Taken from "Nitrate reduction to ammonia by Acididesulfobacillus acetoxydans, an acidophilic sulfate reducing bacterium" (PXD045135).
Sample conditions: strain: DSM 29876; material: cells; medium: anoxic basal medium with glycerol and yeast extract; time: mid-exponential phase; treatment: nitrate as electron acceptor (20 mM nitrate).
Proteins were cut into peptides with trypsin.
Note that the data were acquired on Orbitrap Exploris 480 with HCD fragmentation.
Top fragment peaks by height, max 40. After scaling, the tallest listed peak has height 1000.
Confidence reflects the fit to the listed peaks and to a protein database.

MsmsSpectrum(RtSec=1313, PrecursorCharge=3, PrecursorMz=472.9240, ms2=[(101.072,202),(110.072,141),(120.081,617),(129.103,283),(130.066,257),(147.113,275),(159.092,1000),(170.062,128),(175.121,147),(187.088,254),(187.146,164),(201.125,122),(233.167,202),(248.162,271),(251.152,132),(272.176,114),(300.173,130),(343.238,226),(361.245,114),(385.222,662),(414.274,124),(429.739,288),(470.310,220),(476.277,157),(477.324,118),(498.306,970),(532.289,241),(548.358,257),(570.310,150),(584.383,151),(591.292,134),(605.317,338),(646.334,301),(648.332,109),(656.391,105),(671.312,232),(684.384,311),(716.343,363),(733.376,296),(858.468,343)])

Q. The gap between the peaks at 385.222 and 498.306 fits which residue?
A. gap=113.084; residue=leucine or isoleucine (L/I); residue mass=113.084

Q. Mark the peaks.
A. 147.113: y1 +K, 248.162: y2 +T, 361.245: y3 +I, 476.277: y4 +D, 605.317: y5 +E, 733.376: y6 +Q, 385.222: b3 +RVE, 498.306: b4 +I, 684.384: b5 +W, 129.103: y1-H2O, 343.238: y3-H2O, 716.343: y6-NH3, 470.310: a4, 656.391: a5, 272.176: internal IW-CO, 300.173: internal IW, 101.072: Imm-Q, 159.092: Imm-W

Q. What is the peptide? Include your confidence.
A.
#1 RVEIWQEDITK, firm, 99%
Probable second peptide in the scan: HLIIAAGGTGLAPVK (3+, m/z 473.29): 251.152: b2, 414.274: y4, 477.324: b4, 548.358: b5, 584.383: y6